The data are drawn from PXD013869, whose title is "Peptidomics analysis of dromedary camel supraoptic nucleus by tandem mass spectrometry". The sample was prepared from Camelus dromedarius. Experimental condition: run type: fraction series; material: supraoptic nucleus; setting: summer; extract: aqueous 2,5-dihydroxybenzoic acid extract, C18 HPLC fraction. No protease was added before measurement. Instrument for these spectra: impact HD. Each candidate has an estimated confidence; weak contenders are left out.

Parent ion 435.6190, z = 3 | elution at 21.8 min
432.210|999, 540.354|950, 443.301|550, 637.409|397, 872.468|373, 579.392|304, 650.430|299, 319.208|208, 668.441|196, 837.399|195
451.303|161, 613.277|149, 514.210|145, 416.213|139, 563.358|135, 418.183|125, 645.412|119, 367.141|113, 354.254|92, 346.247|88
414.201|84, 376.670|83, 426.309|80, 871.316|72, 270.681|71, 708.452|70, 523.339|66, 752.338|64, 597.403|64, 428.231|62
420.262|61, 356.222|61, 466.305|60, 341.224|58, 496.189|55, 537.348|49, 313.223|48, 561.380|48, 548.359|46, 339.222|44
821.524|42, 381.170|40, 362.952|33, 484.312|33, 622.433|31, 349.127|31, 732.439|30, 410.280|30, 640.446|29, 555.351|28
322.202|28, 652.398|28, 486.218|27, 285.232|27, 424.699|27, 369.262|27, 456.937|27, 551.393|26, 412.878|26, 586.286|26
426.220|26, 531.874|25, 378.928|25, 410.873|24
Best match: EIIKLAPPPKKA, confident
Modified residues: none; Chemical formula: C62H109N15O15; Error: +9.5 ppm; Explained intensity: 51%; From protein: Astrocytic phosphoprotein PEA-15 (Cadr_000024562, A0A5N4CP08); Location: 119-130; Species: Camelus dromedarius; Residues the ladder does not order: E1-I3, K10-A12
Ion assignments: {"346.247": "y3", "443.301": "y4", "540.354": "y5", "270.681": "y5(2+)", "637.409": "y6", "319.208": "y6(2+)", "708.452": "y7", "821.524": "y8", "356.222": "b3", "484.312": "b4", "597.403": "b5", "668.441": "b6", "466.305": "b4-H2O", "579.392": "b5-H2O", "650.430": "b6-H2O", "640.446": "a6", "313.223": "int KLA", "354.254": "int PKK", "410.280": "int KLAP", "420.262": "int PPPK", "426.309": "int IKLA", "451.303": "int PPKK", "548.359": "int PPPKK"}